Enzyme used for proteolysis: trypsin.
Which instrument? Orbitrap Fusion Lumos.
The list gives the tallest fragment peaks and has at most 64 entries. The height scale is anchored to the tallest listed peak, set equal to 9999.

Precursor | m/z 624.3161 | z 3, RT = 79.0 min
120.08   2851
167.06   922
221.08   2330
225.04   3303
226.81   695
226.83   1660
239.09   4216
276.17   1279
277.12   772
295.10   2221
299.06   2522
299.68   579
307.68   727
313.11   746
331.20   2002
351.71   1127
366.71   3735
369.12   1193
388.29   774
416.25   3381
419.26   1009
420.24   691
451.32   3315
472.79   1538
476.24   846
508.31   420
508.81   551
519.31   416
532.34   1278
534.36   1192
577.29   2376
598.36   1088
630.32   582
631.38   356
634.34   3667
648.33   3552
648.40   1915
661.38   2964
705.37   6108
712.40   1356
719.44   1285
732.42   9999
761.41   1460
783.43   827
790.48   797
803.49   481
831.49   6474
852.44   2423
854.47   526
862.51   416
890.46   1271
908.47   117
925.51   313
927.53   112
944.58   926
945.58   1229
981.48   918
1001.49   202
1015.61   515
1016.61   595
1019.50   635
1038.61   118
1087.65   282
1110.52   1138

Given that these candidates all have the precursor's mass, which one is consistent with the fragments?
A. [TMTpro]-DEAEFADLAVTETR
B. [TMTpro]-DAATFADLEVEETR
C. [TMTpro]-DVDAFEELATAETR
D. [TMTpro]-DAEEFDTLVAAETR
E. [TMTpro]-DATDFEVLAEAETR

Candidate C. Matched b and y ions stand at 2 for A, 2 for B, 14 for C, 3 for D and 3 for E.

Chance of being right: 0.99
Identified fragments:
b4	705.37
b3	634.34
y6	648.33
immonium F	120.08
b5	852.44
y5	577.29
y7	761.41
y2	276.17
y8	890.46
b7	1110.52
b6	981.48
y4	476.24
b1	420.24
y9	1019.50
y6-H2O	630.32
b2	519.31
y9-H2O	1001.49